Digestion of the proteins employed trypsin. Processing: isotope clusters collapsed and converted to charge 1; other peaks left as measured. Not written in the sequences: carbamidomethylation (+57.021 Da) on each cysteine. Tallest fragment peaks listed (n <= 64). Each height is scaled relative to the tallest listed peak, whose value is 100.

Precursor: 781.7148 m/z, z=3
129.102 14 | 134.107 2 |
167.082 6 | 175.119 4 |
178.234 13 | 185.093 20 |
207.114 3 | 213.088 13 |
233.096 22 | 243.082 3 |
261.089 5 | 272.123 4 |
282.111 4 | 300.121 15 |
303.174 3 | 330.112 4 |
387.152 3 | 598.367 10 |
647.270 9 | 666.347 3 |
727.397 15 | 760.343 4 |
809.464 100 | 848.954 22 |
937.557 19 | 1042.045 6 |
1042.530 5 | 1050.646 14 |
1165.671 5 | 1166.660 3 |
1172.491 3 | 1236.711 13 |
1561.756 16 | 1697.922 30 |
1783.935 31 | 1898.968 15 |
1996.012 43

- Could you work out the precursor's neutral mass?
  Applying (m/z − 1.00728) × 3 yields 2342.123 Da.

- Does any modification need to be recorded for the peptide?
  Negative.

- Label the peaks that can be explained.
  y_7: 809.46
y_18: 1996.01
y_16: 1783.94
y_15^2+: 848.95
a_2: 233.10
int SP: 185.09
y_8: 937.56
y_17: 1898.97
int SPD: 300.12
y_9: 1050.65
y_11: 1236.71
int PD: 213.09
y_5: 598.37
int PFSEAD: 647.27
int SP-H2O: 167.08
b_2: 261.09
y_10: 1165.67
b_3-H2O: 330.11
y_1: 175.12
int SPD-H2O: 282.11
int SPDS: 387.15
b_2-H2O: 243.08
y_2: 303.17

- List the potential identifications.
  EMSPDSPFSEADLKPNPVVQR (prob. 0.99)